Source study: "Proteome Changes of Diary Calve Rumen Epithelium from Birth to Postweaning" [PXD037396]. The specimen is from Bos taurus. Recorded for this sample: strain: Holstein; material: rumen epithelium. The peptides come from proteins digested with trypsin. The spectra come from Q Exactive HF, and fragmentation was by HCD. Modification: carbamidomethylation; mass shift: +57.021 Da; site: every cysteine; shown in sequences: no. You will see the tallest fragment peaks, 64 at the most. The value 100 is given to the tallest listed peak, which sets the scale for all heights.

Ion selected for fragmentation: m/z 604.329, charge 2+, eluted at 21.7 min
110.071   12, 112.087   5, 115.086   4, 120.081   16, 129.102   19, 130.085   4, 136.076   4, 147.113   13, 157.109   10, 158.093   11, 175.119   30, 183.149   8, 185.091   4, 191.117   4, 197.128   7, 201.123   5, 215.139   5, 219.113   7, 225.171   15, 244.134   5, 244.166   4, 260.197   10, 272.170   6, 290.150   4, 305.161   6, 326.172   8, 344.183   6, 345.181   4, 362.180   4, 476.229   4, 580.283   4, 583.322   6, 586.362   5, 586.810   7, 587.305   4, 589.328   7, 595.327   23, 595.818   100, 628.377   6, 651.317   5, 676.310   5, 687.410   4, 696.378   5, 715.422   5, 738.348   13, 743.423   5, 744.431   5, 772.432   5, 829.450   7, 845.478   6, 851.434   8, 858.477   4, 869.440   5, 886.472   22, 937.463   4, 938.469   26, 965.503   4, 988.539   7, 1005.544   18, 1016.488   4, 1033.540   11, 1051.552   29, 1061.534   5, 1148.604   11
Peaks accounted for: 175.12: y1 +R | 580.28: y6 | 651.32: y7 +A | 738.35: y8 +S | 851.43: y9 +I | 938.47: y10 +S | 1051.55: y11 +I | 628.38: b6 | 772.43: b8 +SG | 829.45: b9 +G | 886.47: b10 +G | 1033.54: b11 +F | 157.11: y1-H2O | 158.09: y1-NH3 | 305.16: y2-NH3 | 362.18: y3-NH3 | 476.23: y5-NH3 | 869.44: b10-NH3 | 744.43: a8 | 858.48: a10 | 1005.54: a11 | 595.33: parent-H2O²⁺ | 595.82: parent-NH3²⁺ | 201.12: int. IS | 112.09: imm(R-NH3) | 120.08: imm(F)
Peptide call: RISISASGGGFR - 99%
PTMs: none | Elemental formula: C51H86N18O16 | Calculated monoisotopic mass: 1206.6469 Da | Explained intensity: 61% | Bonds covered: 10 of 11 | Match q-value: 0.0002 | From protein: Keratin, type II cytoskeletal 5 (KRT5, Q5XQN5) | Residues: 73-84 | Organism: Bos taurus | Precursor neutral mass: 1206.643 Da | Order not fixed by the main ion series: S7-G8